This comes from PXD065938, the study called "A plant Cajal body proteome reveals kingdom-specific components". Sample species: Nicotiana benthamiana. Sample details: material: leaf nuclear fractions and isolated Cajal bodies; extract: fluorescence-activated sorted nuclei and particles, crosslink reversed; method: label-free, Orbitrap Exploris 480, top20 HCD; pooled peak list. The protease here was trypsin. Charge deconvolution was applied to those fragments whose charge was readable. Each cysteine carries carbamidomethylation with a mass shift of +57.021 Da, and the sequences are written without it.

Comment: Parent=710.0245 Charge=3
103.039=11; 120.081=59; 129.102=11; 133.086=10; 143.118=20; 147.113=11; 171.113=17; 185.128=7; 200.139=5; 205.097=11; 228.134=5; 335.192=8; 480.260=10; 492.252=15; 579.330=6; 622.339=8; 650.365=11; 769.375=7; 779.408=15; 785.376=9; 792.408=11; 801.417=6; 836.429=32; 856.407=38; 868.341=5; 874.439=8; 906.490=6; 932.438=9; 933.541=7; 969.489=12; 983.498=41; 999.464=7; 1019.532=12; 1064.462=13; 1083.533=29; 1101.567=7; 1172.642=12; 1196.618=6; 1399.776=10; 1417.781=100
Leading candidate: AVATEAGANFINISM[Oxidation]SSITSK - very high
Mods: oxidation on M15; Monoisotopic mass: 2127.0518 Da; Precursor error: -0.1 ppm; Explained intensity: 42%; Bonds covered: 10 of 20; Order not fixed by the main ion series: A1-V2, A3-N9, S16-I18, T19-S20
Ions assigned:
103.039=11 <unassigned>; 120.081=59 <immonium F>; 129.102=11 <y1-H2O>; 133.086=10 <unassigned>; 143.118=20 <a2>; 147.113=11 <y1>; 171.113=17 <b2>; 185.128=7 <unassigned>; 200.139=5 <unassigned>; 205.097=11 <unassigned>; 228.134=5 <unassigned>; 335.192=8 <y3>; 480.260=10 <unassigned>; 492.252=15 <unassigned>; 579.330=6 <unassigned>; 622.339=8 <y6>; 650.365=11 <unassigned>; 769.375=7 <y7>; 779.408=15 <unassigned>; 785.376=9 <b9>; 792.408=11 <y8-CH4SO>; 801.417=6 <unassigned>; 836.429=32 <unassigned>; 856.407=38 <y8>; 868.341=5 <unassigned>; 874.439=8 <unassigned>; 906.490=6 <unassigned>; 932.438=9 <b10>; 933.541=7 <unassigned>; 969.489=12 <y9>; 983.498=41 <unassigned>; 999.464=7 <unassigned>; 1019.532=12 <y10-CH4SO>; 1064.462=13 <unassigned>; 1083.533=29 <y10>; 1101.567=7 <unassigned>; 1172.642=12 <unassigned>; 1196.618=6 <y11>; 1399.776=10 <unassigned>; 1417.781=100 <unassigned>